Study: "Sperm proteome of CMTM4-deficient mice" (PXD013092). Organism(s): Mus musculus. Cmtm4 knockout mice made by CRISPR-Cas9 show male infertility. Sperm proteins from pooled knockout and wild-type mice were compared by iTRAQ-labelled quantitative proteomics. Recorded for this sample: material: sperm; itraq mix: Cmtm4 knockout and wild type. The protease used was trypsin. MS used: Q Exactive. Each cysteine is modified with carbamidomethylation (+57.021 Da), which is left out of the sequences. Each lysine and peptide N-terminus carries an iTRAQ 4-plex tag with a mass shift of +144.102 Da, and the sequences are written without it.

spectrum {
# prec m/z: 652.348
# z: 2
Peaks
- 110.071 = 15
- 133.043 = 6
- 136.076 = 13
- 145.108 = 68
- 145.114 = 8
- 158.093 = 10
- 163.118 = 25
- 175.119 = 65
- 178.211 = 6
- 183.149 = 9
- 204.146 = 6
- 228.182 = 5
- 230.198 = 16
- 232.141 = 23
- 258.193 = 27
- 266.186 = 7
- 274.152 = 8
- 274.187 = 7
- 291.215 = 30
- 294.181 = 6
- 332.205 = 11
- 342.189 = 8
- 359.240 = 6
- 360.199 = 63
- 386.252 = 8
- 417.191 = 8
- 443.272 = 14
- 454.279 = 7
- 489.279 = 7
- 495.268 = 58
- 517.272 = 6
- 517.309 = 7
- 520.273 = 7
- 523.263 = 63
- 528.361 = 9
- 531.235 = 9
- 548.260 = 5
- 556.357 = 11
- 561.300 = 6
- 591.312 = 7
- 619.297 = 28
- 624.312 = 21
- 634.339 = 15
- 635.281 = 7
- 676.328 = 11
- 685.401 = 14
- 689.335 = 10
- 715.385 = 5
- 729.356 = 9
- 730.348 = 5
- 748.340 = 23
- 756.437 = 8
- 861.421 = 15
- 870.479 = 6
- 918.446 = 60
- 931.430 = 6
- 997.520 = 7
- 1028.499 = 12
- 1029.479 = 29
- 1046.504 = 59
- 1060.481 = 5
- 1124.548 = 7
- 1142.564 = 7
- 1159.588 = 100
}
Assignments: y1 175.119 | y2 274.187 | y4 548.260 | y5 619.297 | y6 748.340 | y7 861.421 | y8 918.446 | y9 1046.504 | b1 258.193 | b2 386.252 | b3 443.272 | b4 556.357 | b5 685.401 | b6 756.437 | b7 870.479 | y1-17 158.093 | y3-17 417.191 | y4-17 531.235 | y9-18 1028.499 | y9-17 1029.479 | a1 230.198 | a4 528.361 | imm(C(cam)) 133.043 | whole tag 145.108
Top candidate: LQGLEANCVR, 99%
Modified residues: only the fixed ones
Theoretical neutral mass: 1302.6836 Da
Backbone bonds with an ion: 9 of 9